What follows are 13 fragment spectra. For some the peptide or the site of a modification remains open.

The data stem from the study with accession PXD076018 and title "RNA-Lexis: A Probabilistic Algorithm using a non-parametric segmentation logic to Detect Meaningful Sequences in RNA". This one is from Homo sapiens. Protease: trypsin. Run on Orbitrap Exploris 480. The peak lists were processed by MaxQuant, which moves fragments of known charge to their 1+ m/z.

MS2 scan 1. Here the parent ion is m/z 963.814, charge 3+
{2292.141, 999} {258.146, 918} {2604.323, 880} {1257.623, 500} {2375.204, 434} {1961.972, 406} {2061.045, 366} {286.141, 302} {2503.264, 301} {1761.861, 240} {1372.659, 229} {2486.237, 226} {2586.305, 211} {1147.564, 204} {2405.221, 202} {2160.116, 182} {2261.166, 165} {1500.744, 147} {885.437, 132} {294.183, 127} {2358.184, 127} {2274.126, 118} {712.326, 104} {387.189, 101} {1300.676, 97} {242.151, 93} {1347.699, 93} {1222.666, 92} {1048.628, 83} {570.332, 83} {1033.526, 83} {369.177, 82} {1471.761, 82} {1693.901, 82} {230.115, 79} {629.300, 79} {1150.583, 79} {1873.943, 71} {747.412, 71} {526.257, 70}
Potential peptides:
1. (cam)-DLTQNTVVSINFKDPQFAEDYIFK	low, 50%
2. D(cam)LTQNTVVSINFKDPQFAEDYIFK	very low, 20%
These differ only in where the modification sits.
Fragment matches under the best match:
{2292.141, 999}[n/a] {258.146, 918}[a2+] {2604.323, 880}[y22+] {1257.623, 500}[y10+] {2375.204, 434}[y20+] {1961.972, 406}[y16+] {2061.045, 366}[y17+] {286.141, 302}[b2+] {2503.264, 301}[y21+] {1761.861, 240}[y14+] {1372.659, 229}[y11+] {2486.237, 226}[y21-NH3+] {2586.305, 211}[y22-H2O+] {1147.564, 204}[n/a] {2405.221, 202}[n/a] {2160.116, 182}[y18+] {2261.166, 165}[y19+] {1500.744, 147}[y12+] {885.437, 132}[y7+] {294.183, 127}[y2+] {2358.184, 127}[y20-NH3+] {2274.126, 118}[n/a] {712.326, 104}[b6-H2O+] {387.189, 101}[b3+] {1300.676, 97}[n/a] {242.151, 93}[n/a] {1347.699, 93}[n/a] {1222.666, 92}[n/a] {1048.628, 83}[n/a] {570.332, 83}[y4+] {1033.526, 83}[n/a] {369.177, 82}[b3-H2O+] {1471.761, 82}[n/a] {1693.901, 82}[n/a] {230.115, 79}[int TQ] {629.300, 79}[b5+] {1150.583, 79}[n/a] {1873.943, 71}[n/a] {747.412, 71}[n/a] {526.257, 70}[n/a]

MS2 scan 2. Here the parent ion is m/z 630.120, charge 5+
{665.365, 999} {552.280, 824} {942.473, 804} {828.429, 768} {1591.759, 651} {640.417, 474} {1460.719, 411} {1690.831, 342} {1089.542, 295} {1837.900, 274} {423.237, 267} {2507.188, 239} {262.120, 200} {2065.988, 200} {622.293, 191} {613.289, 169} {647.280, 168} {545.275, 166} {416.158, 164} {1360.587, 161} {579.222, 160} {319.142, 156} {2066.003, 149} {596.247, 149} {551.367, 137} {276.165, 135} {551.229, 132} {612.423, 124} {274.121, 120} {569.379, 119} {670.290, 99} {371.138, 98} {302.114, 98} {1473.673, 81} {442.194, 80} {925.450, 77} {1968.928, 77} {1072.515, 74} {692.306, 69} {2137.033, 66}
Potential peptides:
1. RVIISAPSADAPMFVMGVNHEK(cam)YDNSLK	very low, 15%
2. RVIISAPSADAPMFVMGVNH(cam)EKYDNSLK	very low, 10%
These differ only in where the modification sits.
Fragment matches under the best match:
{665.365, 999}[n/a] {552.280, 824}[n/a] {942.473, 804}[n/a] {828.429, 768}[n/a] {1591.759, 651}[y13+] {640.417, 474}[b6+] {1460.719, 411}[y12+] {1690.831, 342}[y14+] {1089.542, 295}[n/a] {1837.900, 274}[y15+] {423.237, 267}[n/a] {2507.188, 239}[y22+] {262.120, 200}[n/a] {2065.988, 200}[y17+] {622.293, 191}[n/a] {613.289, 169}[n/a] {647.280, 168}[n/a] {545.275, 166}[n/a] {416.158, 164}[n/a] {1360.587, 161}[n/a] {579.222, 160}[n/a] {319.142, 156}[n/a] {2066.003, 149}[n/a] {596.247, 149}[n/a] {551.367, 137}[b5-H2O+] {276.165, 135}[n/a] {551.229, 132}[n/a] {612.423, 124}[a6+] {274.121, 120}[n/a] {569.379, 119}[b5+] {670.290, 99}[n/a] {371.138, 98}[n/a] {302.114, 98}[n/a] {1473.673, 81}[n/a] {442.194, 80}[int PSADA] {925.450, 77}[n/a] {1968.928, 77}[y16+] {1072.515, 74}[n/a] {692.306, 69}[n/a] {2137.033, 66}[y18+]

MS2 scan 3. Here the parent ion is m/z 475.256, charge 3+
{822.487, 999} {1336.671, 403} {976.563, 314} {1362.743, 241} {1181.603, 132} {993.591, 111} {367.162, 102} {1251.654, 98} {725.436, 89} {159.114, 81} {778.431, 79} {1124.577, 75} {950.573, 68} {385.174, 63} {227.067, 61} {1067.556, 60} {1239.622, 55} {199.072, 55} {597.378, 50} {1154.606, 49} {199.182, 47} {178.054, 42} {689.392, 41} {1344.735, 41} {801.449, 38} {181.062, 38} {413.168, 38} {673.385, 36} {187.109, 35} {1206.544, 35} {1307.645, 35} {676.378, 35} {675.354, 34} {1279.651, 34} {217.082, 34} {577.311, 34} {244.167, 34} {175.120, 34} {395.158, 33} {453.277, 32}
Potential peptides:
1. EDSVK(carb)PGAHLTVK	low, 40%
Fragment matches:
{822.487, 999}[y8+] {1336.671, 403}[n/a] {976.563, 314}[y9-NH3+] {1362.743, 241}[n/a] {1181.603, 132}[n/a] {993.591, 111}[y9+] {367.162, 102}[n/a] {1251.654, 98}[n/a] {725.436, 89}[y7+] {159.114, 81}[int SV-CO] {778.431, 79}[n/a] {1124.577, 75}[n/a] {950.573, 68}[n/a] {385.174, 63}[n/a] {227.067, 61}[b2-H2O+] {1067.556, 60}[n/a] {1239.622, 55}[n/a] {199.072, 55}[n/a] {597.378, 50}[y5+] {1154.606, 49}[n/a] {199.182, 47}[n/a] {178.054, 42}[n/a] {689.392, 41}[n/a] {1344.735, 41}[n/a] {801.449, 38}[n/a] {181.062, 38}[n/a] {413.168, 38}[b4-H2O+] {673.385, 36}[n/a] {187.109, 35}[int SV] {1206.544, 35}[n/a] {1307.645, 35}[n/a] {676.378, 35}[n/a] {675.354, 34}[n/a] {1279.651, 34}[n/a] {217.082, 34}[a2+] {577.311, 34}[int PGAHLT] {244.167, 34}[n/a] {175.120, 34}[n/a] {395.158, 33}[n/a] {453.277, 32}[n/a]

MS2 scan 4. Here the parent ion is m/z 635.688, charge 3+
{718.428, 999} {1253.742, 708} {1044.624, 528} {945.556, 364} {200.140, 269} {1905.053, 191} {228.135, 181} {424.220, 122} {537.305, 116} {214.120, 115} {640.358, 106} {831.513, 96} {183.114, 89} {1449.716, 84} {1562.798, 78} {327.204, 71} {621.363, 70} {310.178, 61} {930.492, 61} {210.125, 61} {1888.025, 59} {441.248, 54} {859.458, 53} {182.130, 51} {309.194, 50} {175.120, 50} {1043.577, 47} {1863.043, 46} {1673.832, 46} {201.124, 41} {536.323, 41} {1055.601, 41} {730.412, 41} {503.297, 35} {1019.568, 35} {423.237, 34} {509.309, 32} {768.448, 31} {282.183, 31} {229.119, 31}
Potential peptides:
1. (carb)-APIRPDIVNFVHTNLR	very low, 25%
Fragment matches:
{718.428, 999}[n/a] {1253.742, 708}[n/a] {1044.624, 528}[n/a] {945.556, 364}[n/a] {200.140, 269}[n/a] {1905.053, 191}[precursor+] {228.135, 181}[n/a] {424.220, 122}[n/a] {537.305, 116}[n/a] {214.120, 115}[n/a] {640.358, 106}[y5+] {831.513, 96}[n/a] {183.114, 89}[n/a] {1449.716, 84}[n/a] {1562.798, 78}[n/a] {327.204, 71}[n/a] {621.363, 70}[n/a] {310.178, 61}[n/a] {930.492, 61}[n/a] {210.125, 61}[n/a] {1888.025, 59}[n/a] {441.248, 54}[n/a] {859.458, 53}[n/a] {182.130, 51}[n/a] {309.194, 50}[n/a] {175.120, 50}[y1+] {1043.577, 47}[n/a] {1863.043, 46}[n/a] {1673.832, 46}[n/a] {201.124, 41}[n/a] {536.323, 41}[n/a] {1055.601, 41}[n/a] {730.412, 41}[n/a] {503.297, 35}[y4+] {1019.568, 35}[b9+] {423.237, 34}[n/a] {509.309, 32}[n/a] {768.448, 31}[n/a] {282.183, 31}[n/a] {229.119, 31}[n/a]

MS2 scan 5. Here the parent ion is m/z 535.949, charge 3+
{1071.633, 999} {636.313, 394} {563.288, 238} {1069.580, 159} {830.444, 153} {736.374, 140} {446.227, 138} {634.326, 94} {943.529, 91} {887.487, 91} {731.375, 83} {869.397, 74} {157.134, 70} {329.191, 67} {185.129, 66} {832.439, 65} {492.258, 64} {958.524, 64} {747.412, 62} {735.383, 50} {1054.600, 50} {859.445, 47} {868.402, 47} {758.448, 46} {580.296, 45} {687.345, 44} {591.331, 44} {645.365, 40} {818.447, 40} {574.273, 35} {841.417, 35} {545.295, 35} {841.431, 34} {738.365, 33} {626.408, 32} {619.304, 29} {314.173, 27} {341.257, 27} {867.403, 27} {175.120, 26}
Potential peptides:
1. (cam)-MQKEITALAPSTMK	medium, 70%
Fragment matches:
{1071.633, 999}[n/a] {636.313, 394}[n/a] {563.288, 238}[y5+] {1069.580, 159}[n/a] {830.444, 153}[n/a] {736.374, 140}[n/a] {446.227, 138}[n/a] {634.326, 94}[y6+] {943.529, 91}[n/a] {887.487, 91}[n/a] {731.375, 83}[n/a] {869.397, 74}[n/a] {157.134, 70}[n/a] {329.191, 67}[n/a] {185.129, 66}[n/a] {832.439, 65}[n/a] {492.258, 64}[n/a] {958.524, 64}[n/a] {747.412, 62}[y7+] {735.383, 50}[n/a] {1054.600, 50}[n/a] {859.445, 47}[b7+] {868.402, 47}[n/a] {758.448, 46}[n/a] {580.296, 45}[n/a] {687.345, 44}[b5+] {591.331, 44}[n/a] {645.365, 40}[y12++] {818.447, 40}[y8+] {574.273, 35}[b4+] {841.417, 35}[b7-H2O+] {545.295, 35}[n/a] {841.431, 34}[n/a] {738.365, 33}[n/a] {626.408, 32}[n/a] {619.304, 29}[n/a] {314.173, 27}[n/a] {341.257, 27}[n/a] {867.403, 27}[n/a] {175.120, 26}[n/a]

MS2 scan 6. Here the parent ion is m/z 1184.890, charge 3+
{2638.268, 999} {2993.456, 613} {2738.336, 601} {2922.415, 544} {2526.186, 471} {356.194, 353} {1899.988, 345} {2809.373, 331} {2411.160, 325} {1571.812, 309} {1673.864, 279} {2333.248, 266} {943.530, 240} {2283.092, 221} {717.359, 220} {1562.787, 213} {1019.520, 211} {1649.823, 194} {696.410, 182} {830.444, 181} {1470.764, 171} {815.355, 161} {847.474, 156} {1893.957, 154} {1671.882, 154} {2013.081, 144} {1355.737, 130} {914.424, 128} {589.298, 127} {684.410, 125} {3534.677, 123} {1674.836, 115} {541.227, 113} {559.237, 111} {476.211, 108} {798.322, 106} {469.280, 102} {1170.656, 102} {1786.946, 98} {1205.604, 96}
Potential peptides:
1. AEGSDVANAVLDGADC(cam)IMLSGETAK(cm)GDYPLEAVR	very low, 35%
Fragment matches:
{2638.268, 999}[n/a] {2993.456, 613}[n/a] {2738.336, 601}[y25+] {2922.415, 544}[n/a] {2526.186, 471}[y23+] {356.194, 353}[int VANA] {1899.988, 345}[n/a] {2809.373, 331}[y26+] {2411.160, 325}[y22+] {1571.812, 309}[n/a] {1673.864, 279}[n/a] {2333.248, 266}[n/a] {943.530, 240}[n/a] {2283.092, 221}[y20+] {717.359, 220}[n/a] {1562.787, 213}[n/a] {1019.520, 211}[y9+] {1649.823, 194}[n/a] {696.410, 182}[n/a] {830.444, 181}[y7-NH3+] {1470.764, 171}[n/a] {815.355, 161}[b9+] {847.474, 156}[y7+] {1893.957, 154}[n/a] {1671.882, 154}[n/a] {2013.081, 144}[n/a] {1355.737, 130}[n/a] {914.424, 128}[b10+] {589.298, 127}[n/a] {684.410, 125}[y6+] {3534.677, 123}[n/a] {1674.836, 115}[n/a] {541.227, 113}[b6-H2O+] {559.237, 111}[b6+] {476.211, 108}[n/a] {798.322, 106}[b9-NH3+] {469.280, 102}[n/a] {1170.656, 102}[n/a] {1786.946, 98}[n/a] {1205.604, 96}[y10+]

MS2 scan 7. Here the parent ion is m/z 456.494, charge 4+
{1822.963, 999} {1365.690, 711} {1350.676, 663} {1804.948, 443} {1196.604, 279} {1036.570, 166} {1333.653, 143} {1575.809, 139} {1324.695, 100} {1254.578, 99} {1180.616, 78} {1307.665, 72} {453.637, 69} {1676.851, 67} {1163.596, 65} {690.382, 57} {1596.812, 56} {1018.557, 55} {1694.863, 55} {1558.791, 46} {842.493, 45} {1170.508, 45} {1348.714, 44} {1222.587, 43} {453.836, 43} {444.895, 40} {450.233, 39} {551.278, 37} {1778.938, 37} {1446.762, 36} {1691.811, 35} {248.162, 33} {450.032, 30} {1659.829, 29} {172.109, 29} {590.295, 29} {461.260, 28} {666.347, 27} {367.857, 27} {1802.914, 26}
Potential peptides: none found

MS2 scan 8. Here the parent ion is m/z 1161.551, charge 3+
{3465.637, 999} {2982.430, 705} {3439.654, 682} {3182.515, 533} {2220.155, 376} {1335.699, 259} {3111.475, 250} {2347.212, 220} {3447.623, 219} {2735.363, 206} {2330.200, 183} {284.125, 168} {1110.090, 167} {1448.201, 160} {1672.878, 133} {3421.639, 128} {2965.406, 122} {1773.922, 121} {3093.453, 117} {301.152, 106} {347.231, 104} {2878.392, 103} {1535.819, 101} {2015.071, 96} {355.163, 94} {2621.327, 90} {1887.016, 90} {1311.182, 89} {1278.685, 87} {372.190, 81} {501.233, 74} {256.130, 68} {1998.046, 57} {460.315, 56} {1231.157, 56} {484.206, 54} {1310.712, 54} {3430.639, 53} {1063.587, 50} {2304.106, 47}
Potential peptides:
1. K(carb)EAESC(cam)DC(cam)LQGFQLTHSLGGGTGSGMGTLLISK	medium, 75%
2. (carb)-KEAESC(cam)DC(cam)LQGFQLTHSLGGGTGSGMGTLLISK	very low, 10%
3. (carb)-KEAESC(cam)DC(cam)LQGFQLTHSLGGGTGSGMGTLLLSK	very low, 10%
Fragment matches under the best match:
{3465.637, 999}[n/a] {2982.430, 705}[y29+] {3439.654, 682}[n/a] {3182.515, 533}[y31+] {2220.155, 376}[n/a] {1335.699, 259}[y15+] {3111.475, 250}[y30+] {2347.212, 220}[y24+] {3447.623, 219}[n/a] {2735.363, 206}[y27+] {2330.200, 183}[y24-NH3+] {284.125, 168}[b2-NH3+] {1110.090, 167}[y23++] {1448.201, 160}[y28++] {1672.878, 133}[y18+] {3421.639, 128}[n/a] {2965.406, 122}[y29-NH3+] {1773.922, 121}[y19+] {3093.453, 117}[y30-H2O+] {301.152, 106}[b2+] {347.231, 104}[y3+] {2878.392, 103}[y28-NH3+] {1535.819, 101}[y17+] {2015.071, 96}[y21+] {355.163, 94}[b3-NH3+] {2621.327, 90}[n/a] {1887.016, 90}[y20+] {1311.182, 89}[n/a] {1278.685, 87}[y14+] {372.190, 81}[b3+] {501.233, 74}[b4+] {256.130, 68}[n/a] {1998.046, 57}[y21-NH3+] {460.315, 56}[y4+] {1231.157, 56}[n/a] {484.206, 54}[b4-NH3+] {1310.712, 54}[n/a] {3430.639, 53}[n/a] {1063.587, 50}[y11+] {2304.106, 47}[n/a]

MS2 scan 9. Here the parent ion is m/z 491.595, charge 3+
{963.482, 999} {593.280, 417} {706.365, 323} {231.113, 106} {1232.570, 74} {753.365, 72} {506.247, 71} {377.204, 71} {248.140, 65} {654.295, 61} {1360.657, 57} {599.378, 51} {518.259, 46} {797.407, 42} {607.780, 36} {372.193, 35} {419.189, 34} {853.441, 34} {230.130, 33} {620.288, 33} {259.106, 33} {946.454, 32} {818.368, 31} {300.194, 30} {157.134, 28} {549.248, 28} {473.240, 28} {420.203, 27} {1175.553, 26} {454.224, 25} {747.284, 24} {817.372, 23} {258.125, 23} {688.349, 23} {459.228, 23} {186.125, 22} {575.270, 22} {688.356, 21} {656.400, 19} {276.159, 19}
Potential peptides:
1. KLVIN(deam)SGNGAVEDR	very low, 15%
2. KLVINSGN(deam)GAVEDR	very low, 10%
These differ only in where the modification sits.
Fragment matches under the best match:
{963.482, 999}[n/a] {593.280, 417}[n/a] {706.365, 323}[n/a] {231.113, 106}[n/a] {1232.570, 74}[n/a] {753.365, 72}[n/a] {506.247, 71}[n/a] {377.204, 71}[n/a] {248.140, 65}[n/a] {654.295, 61}[n/a] {1360.657, 57}[n/a] {599.378, 51}[n/a] {518.259, 46}[y4+] {797.407, 42}[n/a] {607.780, 36}[y12-NH3++] {372.193, 35}[n/a] {419.189, 34}[y3+] {853.441, 34}[n/a] {230.130, 33}[n/a] {620.288, 33}[n/a] {259.106, 33}[n/a] {946.454, 32}[n/a] {818.368, 31}[n/a] {300.194, 30}[n/a] {157.134, 28}[n/a] {549.248, 28}[n/a] {473.240, 28}[n/a] {420.203, 27}[n/a] {1175.553, 26}[n/a] {454.224, 25}[n/a] {747.284, 24}[n/a] {817.372, 23}[y8+] {258.125, 23}[n/a] {688.349, 23}[n/a] {459.228, 23}[n/a] {186.125, 22}[n/a] {575.270, 22}[n/a] {688.356, 21}[n/a] {656.400, 19}[b6+] {276.159, 19}[n/a]

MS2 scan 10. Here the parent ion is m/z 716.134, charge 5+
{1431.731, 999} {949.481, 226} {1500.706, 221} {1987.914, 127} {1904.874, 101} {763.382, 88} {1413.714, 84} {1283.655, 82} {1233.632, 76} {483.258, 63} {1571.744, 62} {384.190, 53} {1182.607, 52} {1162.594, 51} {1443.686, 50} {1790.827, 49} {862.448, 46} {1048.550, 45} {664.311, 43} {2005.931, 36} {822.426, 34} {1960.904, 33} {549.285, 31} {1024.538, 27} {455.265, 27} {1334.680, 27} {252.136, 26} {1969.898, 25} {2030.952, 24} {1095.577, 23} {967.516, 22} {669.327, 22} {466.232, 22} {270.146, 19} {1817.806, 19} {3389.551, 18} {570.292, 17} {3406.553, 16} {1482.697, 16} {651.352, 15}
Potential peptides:
1. (cam)-GLTEGLHGFHVHEFGDNTAGC(cam)TSAGPHFNPLSR	very low, 25%
2. GLTEGLH(cam)GFHVHEFGDNTAGC(cam)TSAGPHFNPLSR	very low, 5%
These differ only in where the modification sits.
Fragment matches under the best match:
{1431.731, 999}[n/a] {949.481, 226}[n/a] {1500.706, 221}[y14+] {1987.914, 127}[b18-H2O+] {1904.874, 101}[b17+] {763.382, 88}[n/a] {1413.714, 84}[n/a] {1283.655, 82}[y12+] {1233.632, 76}[n/a] {483.258, 63}[n/a] {1571.744, 62}[y15+] {384.190, 53}[n/a] {1182.607, 52}[y11+] {1162.594, 51}[n/a] {1443.686, 50}[y13+] {1790.827, 49}[b16+] {862.448, 46}[n/a] {1048.550, 45}[n/a] {664.311, 43}[n/a] {2005.931, 36}[b18+] {822.426, 34}[n/a] {1960.904, 33}[n/a] {549.285, 31}[n/a] {1024.538, 27}[y9+] {455.265, 27}[y4-NH3+] {1334.680, 27}[n/a] {252.136, 26}[n/a] {1969.898, 25}[n/a] {2030.952, 24}[n/a] {1095.577, 23}[y10+] {967.516, 22}[y8+] {669.327, 22}[n/a] {466.232, 22}[n/a] {270.146, 19}[n/a] {1817.806, 19}[n/a] {3389.551, 18}[n/a] {570.292, 17}[n/a] {3406.553, 16}[n/a] {1482.697, 16}[y14-H2O+] {651.352, 15}[n/a]

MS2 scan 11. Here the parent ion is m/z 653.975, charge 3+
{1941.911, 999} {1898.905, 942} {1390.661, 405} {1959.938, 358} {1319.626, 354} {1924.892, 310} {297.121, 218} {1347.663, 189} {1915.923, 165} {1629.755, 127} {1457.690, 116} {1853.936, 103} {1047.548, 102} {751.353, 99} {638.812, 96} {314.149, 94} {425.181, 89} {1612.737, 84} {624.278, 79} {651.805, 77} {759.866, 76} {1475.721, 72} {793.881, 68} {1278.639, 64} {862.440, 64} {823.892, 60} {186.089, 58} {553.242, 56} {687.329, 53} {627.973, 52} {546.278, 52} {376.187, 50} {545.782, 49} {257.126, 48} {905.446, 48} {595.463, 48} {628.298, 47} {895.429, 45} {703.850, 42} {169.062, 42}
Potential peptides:
1. QGQQQAGGDGK(carb)TEQKGGDK	very low, 25%
2. QGQQQAGGDGKTEQK(carb)GGDK	very low, 15%
These differ only in where the modification sits.
Fragment matches under the best match:
{1941.911, 999}[n/a] {1898.905, 942}[n/a] {1390.661, 405}[y14+] {1959.938, 358}[n/a] {1319.626, 354}[y13+] {1924.892, 310}[n/a] {297.121, 218}[b3-NH3+] {1347.663, 189}[n/a] {1915.923, 165}[n/a] {1629.755, 127}[y16-NH3+] {1457.690, 116}[n/a] {1853.936, 103}[n/a] {1047.548, 102}[n/a] {751.353, 99}[y15-NH3++] {638.812, 96}[n/a] {314.149, 94}[b3+] {425.181, 89}[b4-NH3+] {1612.737, 84}[n/a] {624.278, 79}[b6-NH3+] {651.805, 77}[y13-NH3++] {759.866, 76}[y15++] {1475.721, 72}[n/a] {793.881, 68}[n/a] {1278.639, 64}[n/a] {862.440, 64}[y8+] {823.892, 60}[y16++] {186.089, 58}[b2+] {553.242, 56}[b5-NH3+] {687.329, 53}[y14-NH3++] {627.973, 52}[n/a] {546.278, 52}[y10++ M+1] {376.187, 50}[y4+] {545.782, 49}[y10++] {257.126, 48}[int QAG] {905.446, 48}[n/a] {595.463, 48}[n/a] {628.298, 47}[n/a] {895.429, 45}[n/a] {703.850, 42}[n/a] {169.062, 42}[b2-NH3+]

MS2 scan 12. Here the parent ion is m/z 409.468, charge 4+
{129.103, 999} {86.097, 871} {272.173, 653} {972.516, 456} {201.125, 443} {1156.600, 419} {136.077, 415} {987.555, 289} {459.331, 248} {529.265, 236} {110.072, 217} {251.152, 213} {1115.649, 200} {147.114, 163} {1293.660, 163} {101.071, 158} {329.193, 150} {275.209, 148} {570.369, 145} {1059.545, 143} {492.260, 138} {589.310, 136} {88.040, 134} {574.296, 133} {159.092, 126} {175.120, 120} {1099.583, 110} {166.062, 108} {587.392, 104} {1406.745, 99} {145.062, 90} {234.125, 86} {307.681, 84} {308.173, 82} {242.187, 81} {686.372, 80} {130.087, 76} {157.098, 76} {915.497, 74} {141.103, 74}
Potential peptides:
1. DLLHPSPEEEK(cam)RK	low, 40%
2. DLLHPSPE(cam)EEKRK	very low, 10%
3. DLLHPSPEEE(cam)KRK	very low, 10%
4. DLLHPSPEE(cam)EKRK	very low, 10%
These differ only in where the modification sits.
Fragment matches under the best match:
{129.103, 999}[y1-H2O+] {86.097, 871}[imm. L/I] {272.173, 653}[n/a] {972.516, 456}[y7+] {201.125, 443}[a2+] {1156.600, 419}[y9+] {136.077, 415}[n/a] {987.555, 289}[n/a] {459.331, 248}[n/a] {529.265, 236}[n/a] {110.072, 217}[imm. H] {251.152, 213}[n/a] {1115.649, 200}[n/a] {147.114, 163}[y1+] {1293.660, 163}[y10+] {101.071, 158}[n/a] {329.193, 150}[n/a] {275.209, 148}[n/a] {570.369, 145}[n/a] {1059.545, 143}[y8+] {492.260, 138}[n/a] {589.310, 136}[n/a] {88.040, 134}[a1+] {574.296, 133}[n/a] {159.092, 126}[n/a] {175.120, 120}[n/a] {1099.583, 110}[n/a] {166.062, 108}[n/a] {587.392, 104}[n/a] {1406.745, 99}[y11+] {145.062, 90}[n/a] {234.125, 86}[n/a] {307.681, 84}[n/a] {308.173, 82}[n/a] {242.187, 81}[n/a] {686.372, 80}[n/a] {130.087, 76}[y1-NH3+] {157.098, 76}[n/a] {915.497, 74}[n/a] {141.103, 74}[n/a]

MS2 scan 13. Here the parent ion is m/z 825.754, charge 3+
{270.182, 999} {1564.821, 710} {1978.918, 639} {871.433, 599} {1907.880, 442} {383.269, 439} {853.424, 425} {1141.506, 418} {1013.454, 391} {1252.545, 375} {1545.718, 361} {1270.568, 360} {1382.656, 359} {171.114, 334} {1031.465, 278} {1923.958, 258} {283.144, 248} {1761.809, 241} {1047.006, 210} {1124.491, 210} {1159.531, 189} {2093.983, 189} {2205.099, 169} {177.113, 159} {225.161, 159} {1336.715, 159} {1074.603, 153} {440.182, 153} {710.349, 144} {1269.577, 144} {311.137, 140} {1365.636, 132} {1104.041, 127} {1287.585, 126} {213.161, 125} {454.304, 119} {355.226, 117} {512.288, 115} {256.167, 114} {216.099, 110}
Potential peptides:
1. GLVLIAFSQ(-nh3)YLQQC(cam)PFDEHVK	very low, 35%
Fragment matches:
{270.182, 999}[b3+] {1564.821, 710}[n/a] {1978.918, 639}[n/a] {871.433, 599}[y7+] {1907.880, 442}[n/a] {383.269, 439}[b4+] {853.424, 425}[y7-H2O+] {1141.506, 418}[y9-H2O+] {1013.454, 391}[y8-H2O+] {1252.545, 375}[n/a] {1545.718, 361}[y12-H2O+] {1270.568, 360}[y10-NH3+] {1382.656, 359}[y11-H2O+] {171.114, 334}[b2+] {1031.465, 278}[y8+] {1923.958, 258}[n/a] {283.144, 248}[n/a] {1761.809, 241}[y14+] {1047.006, 210}[y17++] {1124.491, 210}[n/a] {1159.531, 189}[y9+] {2093.983, 189}[n/a] {2205.099, 169}[n/a] {177.113, 159}[n/a] {225.161, 159}[n/a] {1336.715, 159}[n/a] {1074.603, 153}[n/a] {440.182, 153}[n/a] {710.349, 144}[n/a] {1269.577, 144}[y10-H2O+] {311.137, 140}[n/a] {1365.636, 132}[n/a] {1104.041, 127}[n/a] {1287.585, 126}[y10+] {213.161, 125}[int LV] {454.304, 119}[n/a] {355.226, 117}[n/a] {512.288, 115}[y4+] {256.167, 114}[n/a] {216.099, 110}[n/a]